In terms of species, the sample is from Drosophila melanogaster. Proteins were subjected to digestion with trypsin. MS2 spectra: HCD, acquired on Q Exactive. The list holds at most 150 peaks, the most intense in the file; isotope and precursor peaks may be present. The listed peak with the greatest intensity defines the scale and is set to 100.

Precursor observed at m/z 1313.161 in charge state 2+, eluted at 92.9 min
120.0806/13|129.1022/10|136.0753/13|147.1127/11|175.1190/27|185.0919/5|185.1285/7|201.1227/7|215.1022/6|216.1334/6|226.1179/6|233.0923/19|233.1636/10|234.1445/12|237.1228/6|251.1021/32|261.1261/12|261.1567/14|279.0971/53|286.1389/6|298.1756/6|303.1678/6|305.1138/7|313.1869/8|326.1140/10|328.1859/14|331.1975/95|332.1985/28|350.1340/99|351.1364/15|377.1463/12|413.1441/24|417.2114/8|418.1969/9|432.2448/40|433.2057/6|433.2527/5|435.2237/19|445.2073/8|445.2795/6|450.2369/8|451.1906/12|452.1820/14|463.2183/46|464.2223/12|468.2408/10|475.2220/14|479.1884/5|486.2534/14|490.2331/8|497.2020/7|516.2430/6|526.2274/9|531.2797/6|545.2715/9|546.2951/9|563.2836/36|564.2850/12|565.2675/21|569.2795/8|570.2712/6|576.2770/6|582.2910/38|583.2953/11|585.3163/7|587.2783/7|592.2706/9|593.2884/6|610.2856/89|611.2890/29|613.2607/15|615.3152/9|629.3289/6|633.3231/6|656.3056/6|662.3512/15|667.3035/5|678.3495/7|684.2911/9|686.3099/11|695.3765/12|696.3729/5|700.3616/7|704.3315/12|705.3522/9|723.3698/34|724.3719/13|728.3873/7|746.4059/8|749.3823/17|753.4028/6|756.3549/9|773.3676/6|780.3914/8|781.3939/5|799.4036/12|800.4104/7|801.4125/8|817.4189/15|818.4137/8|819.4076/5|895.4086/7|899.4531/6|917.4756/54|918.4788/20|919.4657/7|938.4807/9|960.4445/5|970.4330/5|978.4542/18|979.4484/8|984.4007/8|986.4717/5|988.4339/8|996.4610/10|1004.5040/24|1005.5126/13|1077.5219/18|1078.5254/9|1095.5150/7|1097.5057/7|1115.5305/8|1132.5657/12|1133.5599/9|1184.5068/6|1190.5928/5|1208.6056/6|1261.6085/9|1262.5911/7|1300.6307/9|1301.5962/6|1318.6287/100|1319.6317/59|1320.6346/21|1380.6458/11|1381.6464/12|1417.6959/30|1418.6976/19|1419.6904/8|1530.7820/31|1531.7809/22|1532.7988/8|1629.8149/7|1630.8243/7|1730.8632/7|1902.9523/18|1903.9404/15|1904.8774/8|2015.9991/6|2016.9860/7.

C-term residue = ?
That is lysine (K).

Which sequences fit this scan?
#1 N(+0.98)YALFIGDTVLVGEQSPASVMTPSK, 99%

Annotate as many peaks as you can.
120.0806: Imm-F; 129.1022: y1-H2O; 136.0753: Imm-Y; 147.1127: y1; 185.0919: SP internal; 185.1285: AL internal; 201.1227: TV internal; 216.1334: y2-H2O; 234.1445: y2; 251.1021: a2; 279.0971: b2; 286.1389: IGD internal; 313.1869: y3-H2O; 331.1975: y3; 332.1985: ALF internal; 350.1340: b3; 351.1364: b3 13C; 432.2448: y4; 433.2057: FIGD internal; 433.2527: y4 13C; 435.2237: a4; 445.2073: b4-H2O; 445.2795: ALFI internal; 463.2183: b4; 464.2223: b4 13C; 545.2715: y5-H2O; 563.2836: y5; 564.2850: y5 13C; 582.2910: a5; 583.2953: a5 13C; 592.2706: b5-H2O; 610.2856: b5; 611.2890: b5 13C; 662.3512: y6; 695.3765: a6; 723.3698: b6; 724.3719: b6 13C; 749.3823: y7; 780.3914: b7; 781.3939: b7 13C; 917.4756: y9; 918.4788: y9 13C; 978.4542: b9-H2O; 996.4610: b9; 1004.5040: y10; 1005.5126: y10 13C; 1077.5219: b10-H2O; 1078.5254: b10-H2O 13C; 1115.5305: y11-NH3; 1132.5657: y11; 1133.5599: y11 13C; 1261.6085: y12; 1301.5962: y13-NH3; 1318.6287: y13; 1319.6317: y13 13C; 1320.6346: y13 13C2; 1417.6959: y14; 1418.6976: y14 13C; 1419.6904: y14 13C2; 1530.7820: y15; 1531.7809: y15 13C; 1902.9523: y19; 1903.9404: y19 13C

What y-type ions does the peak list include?
y1, y2, y3, y4, y5, y6, y7, y9, y10, y11, y12, y13, y14, y15 and y19.